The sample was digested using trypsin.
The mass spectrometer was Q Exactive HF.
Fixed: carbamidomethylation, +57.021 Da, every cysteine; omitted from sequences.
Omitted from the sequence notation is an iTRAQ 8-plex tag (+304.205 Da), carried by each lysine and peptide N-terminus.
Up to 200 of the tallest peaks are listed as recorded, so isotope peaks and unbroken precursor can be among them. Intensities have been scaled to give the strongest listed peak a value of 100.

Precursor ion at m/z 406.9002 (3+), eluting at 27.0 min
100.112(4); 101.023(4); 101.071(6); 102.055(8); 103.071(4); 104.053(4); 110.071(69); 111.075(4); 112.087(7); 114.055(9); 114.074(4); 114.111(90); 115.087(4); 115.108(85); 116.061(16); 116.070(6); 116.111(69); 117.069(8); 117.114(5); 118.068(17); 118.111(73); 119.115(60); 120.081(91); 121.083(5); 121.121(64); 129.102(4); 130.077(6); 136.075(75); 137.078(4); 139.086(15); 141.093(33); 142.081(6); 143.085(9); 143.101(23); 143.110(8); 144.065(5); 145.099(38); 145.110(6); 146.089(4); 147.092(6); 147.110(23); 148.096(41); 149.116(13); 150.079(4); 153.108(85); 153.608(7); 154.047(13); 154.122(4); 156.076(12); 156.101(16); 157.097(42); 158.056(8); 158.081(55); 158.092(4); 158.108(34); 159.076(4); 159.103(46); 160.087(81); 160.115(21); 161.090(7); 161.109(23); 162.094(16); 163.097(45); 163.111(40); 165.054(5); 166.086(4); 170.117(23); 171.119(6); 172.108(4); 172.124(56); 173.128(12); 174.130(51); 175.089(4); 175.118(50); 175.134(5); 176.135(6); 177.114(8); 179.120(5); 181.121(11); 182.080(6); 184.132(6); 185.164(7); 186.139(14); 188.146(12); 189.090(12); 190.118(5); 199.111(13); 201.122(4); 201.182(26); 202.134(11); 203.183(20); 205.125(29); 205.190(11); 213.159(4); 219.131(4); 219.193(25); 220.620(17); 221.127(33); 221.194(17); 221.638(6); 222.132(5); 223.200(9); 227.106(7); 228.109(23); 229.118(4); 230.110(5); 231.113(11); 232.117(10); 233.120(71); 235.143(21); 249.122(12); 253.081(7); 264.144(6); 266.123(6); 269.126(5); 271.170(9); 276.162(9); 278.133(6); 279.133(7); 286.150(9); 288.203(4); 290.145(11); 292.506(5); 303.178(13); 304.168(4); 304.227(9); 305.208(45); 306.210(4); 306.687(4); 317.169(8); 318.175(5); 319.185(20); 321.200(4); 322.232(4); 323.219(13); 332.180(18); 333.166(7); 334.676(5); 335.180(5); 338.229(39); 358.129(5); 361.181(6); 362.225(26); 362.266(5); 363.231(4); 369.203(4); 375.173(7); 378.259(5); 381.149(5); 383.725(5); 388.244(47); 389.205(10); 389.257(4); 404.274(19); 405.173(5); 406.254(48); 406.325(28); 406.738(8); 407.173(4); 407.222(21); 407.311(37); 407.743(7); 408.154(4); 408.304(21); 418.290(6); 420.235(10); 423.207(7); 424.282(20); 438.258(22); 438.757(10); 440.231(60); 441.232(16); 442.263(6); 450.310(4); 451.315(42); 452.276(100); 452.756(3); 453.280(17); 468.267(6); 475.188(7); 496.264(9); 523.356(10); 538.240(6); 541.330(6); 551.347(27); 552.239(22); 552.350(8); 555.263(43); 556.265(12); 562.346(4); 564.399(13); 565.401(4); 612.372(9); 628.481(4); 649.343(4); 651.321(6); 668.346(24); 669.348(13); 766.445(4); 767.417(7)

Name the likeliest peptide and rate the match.
FVIDHQR
Match confidence: 99%

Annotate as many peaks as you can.
m/z 101.071: immonium Q
m/z 110.071: immonium H
m/z 111.075: immonium H+i
m/z 112.087: immonium R-NH3
m/z 114.111: tag reporter
m/z 115.108: tag reporter
m/z 116.111: tag reporter
m/z 117.114: tag reporter
m/z 118.111: tag reporter
m/z 119.115: tag reporter
m/z 121.121: tag reporter
m/z 158.092: y1-NH3
m/z 175.118: y1
m/z 220.620: y3^2
m/z 269.126: y4-H2O^2
m/z 278.133: y4^2
m/z 286.150: y2-NH3
m/z 303.178: y2
m/z 334.676: y5^2
m/z 423.207: y3-NH3
m/z 424.282: a1
m/z 440.231: y3
m/z 441.232: y3+i
m/z 452.276: b1
m/z 453.280: b1+i
m/z 523.356: a2
m/z 538.240: y4-NH3
m/z 551.347: b2
m/z 552.350: b2+i
m/z 555.263: y4
m/z 556.265: y4+i
m/z 651.321: y5-NH3
m/z 668.346: y5
m/z 669.348: y5+i
m/z 767.417: y6

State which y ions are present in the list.
y1, y2, y3, y4, y5 and y6.

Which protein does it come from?
Serine palmitoyltransferase 1 (C7M84_023997, A0A423U2A2), residues 321 to 327.

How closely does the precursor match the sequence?
Calc. m/z 406.9014, error -2.9 ppm.

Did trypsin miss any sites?
It has none.